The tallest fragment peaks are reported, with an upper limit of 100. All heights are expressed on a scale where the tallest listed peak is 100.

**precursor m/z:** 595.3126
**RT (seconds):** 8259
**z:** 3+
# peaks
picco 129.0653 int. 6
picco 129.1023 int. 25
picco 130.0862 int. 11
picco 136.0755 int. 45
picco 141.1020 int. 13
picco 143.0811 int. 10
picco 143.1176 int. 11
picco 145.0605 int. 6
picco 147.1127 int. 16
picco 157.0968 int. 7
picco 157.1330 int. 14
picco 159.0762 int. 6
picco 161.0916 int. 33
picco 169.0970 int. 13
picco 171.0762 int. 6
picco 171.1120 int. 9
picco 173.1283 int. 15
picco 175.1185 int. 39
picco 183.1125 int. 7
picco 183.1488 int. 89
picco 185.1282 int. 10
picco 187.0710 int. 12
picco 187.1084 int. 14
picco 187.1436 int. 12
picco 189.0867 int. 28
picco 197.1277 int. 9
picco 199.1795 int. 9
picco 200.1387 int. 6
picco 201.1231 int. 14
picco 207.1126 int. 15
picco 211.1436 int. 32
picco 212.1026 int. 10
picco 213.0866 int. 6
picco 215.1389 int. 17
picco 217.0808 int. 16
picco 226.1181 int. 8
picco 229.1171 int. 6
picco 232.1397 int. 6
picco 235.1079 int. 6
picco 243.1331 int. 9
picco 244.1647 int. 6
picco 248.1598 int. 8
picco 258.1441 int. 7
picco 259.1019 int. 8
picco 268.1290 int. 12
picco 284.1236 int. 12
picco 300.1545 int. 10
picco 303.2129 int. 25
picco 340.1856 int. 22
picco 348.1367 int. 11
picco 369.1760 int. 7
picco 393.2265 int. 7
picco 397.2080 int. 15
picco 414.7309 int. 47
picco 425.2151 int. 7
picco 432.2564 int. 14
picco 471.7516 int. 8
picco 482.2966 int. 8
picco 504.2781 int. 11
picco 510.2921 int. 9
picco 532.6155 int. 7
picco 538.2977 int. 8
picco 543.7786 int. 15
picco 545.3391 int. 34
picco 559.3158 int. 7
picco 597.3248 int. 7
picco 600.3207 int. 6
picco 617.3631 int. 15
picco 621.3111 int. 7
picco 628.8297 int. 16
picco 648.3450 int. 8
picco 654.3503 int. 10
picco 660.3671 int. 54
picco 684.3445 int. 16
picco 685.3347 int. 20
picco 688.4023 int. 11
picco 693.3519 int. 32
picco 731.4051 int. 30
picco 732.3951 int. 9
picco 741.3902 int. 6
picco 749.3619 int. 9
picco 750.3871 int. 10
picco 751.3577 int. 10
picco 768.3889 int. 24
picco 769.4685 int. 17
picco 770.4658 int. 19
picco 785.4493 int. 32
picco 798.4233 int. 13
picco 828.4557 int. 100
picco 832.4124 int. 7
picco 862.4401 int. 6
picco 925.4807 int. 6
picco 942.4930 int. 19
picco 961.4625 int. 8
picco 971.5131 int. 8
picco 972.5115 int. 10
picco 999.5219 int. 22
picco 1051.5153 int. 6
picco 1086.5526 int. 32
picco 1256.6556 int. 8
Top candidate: TSPIEGLSGNPADIEKR (confidence 99%)
Modified residues: none
Elemental formula: C75H126N22O28
Theoretical neutral mass: 1782.9112 Da
Precursor error: +2.7 ppm
Matched intensity: 62%
Cleavages seen: 14 of 16
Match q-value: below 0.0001
Order taken from the database: T1-S2, P3-I4
Peaks accounted for: int. PA-CO (141.10) | int. GL-CO (143.12) | int. SG (145.06) | int. EG-CO (159.08) | a2 (161.09) | int. PA (169.10) | b2-H2O (171.08) | int. GL (171.11) | int. LS-CO (173.13) | y1 (175.12) | int. LS-H2O (183.11) | int. PI-CO (183.15) | int. EG (187.07) | b2 (189.09) | int. LS (201.12) | int. PI (211.14) | int. NP (212.10) | int. IE-CO (215.14) | int. DI (229.12) | int. IE (243.13) | a3 (258.14) | int. SGN (259.10) | b3-H2O (268.13) | int. PAD (284.12) | int. IEG (300.15) | y2 (303.21) | int. PIE (340.19) | int. PIEG (397.21) | y7²⁺ (414.73) | y3 (432.26) | y8²⁺ (471.75) | int. PIEGL (510.29) | y15³⁺ (532.62) | y10²⁺ (543.78) | y4 (545.34) | int. PIEGLS (597.32) | y11²⁺ (600.32) | y12²⁺ (628.83) | y5 (660.37) | y13-H2O²⁺ (684.34) | y13²⁺ (693.35) | y6 (731.41) | y15²⁺ (798.42) | y7 (828.46) | y8 (942.49) | y9 (999.52) | y10 (1086.55) | y12 (1256.66)

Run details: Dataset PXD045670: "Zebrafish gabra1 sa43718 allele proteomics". The origin of the sample is Danio rerio. Sample conditions: material: whole brain homogenate. The proteins were cleaved with trypsin. Acquisition instrument: Q Exactive.